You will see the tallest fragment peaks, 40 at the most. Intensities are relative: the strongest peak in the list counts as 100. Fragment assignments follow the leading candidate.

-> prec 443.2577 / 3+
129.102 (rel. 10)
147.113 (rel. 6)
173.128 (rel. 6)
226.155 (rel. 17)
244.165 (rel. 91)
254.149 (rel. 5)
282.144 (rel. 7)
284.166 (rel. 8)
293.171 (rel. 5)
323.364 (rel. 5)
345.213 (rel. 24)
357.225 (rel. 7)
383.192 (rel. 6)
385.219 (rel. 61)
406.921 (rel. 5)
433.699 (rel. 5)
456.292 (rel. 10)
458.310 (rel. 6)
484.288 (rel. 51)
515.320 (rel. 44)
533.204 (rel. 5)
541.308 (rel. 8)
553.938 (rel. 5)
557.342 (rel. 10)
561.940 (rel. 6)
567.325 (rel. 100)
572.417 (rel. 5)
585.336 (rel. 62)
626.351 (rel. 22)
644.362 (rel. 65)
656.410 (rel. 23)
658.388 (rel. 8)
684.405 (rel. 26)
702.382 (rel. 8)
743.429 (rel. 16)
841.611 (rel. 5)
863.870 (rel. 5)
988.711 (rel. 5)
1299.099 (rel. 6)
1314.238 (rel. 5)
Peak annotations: 129.102 -> y1-H2O, 147.113 -> y1, 226.155 -> y2-H2O, 244.165 -> y2, 284.166 -> b5-H2O^2+, 293.171 -> b5^2+, 345.213 -> y3, 357.225 -> a3, 385.219 -> b3, 456.292 -> a4, 484.288 -> b4, 515.320 -> y5, 557.342 -> a5, 567.325 -> b5-H2O, 585.336 -> b5, 626.351 -> y6-H2O, 644.362 -> y6, 656.410 -> a6, 684.405 -> b6, 743.429 -> y7
Sequences that fit: {"RVEVTVEGITPK": "firm, 99%"}
PTMs: none; Formula: C58H102N16O19; Precursor error: +0.4 ppm; Explained intensity: 85%; Bonds covered: 8 of 11; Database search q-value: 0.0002; Protein: OmpA-like domain-containing protein (THSYN_05430, A0A2K8U4C5); Organism: Candidatus Thiodictyon; Neutral mass: 1326.751 Da; Residues whose order the peaks leave open: R1-E3, G8-I9

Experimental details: Source species: Candidatus Thiodictyon syntrophicum str. Cad16. Experimental condition: strain: Cad16T; genome: GCA_002813775.1; material: cells from in situ dialysis bag culture; medium: autotrophic Pfennig's medium II; setting: Lake Cadagno chemocline, in situ. Peptides were produced with trypsin as the protease. Spectra were recorded on Q Exactive using HCD fragmentation.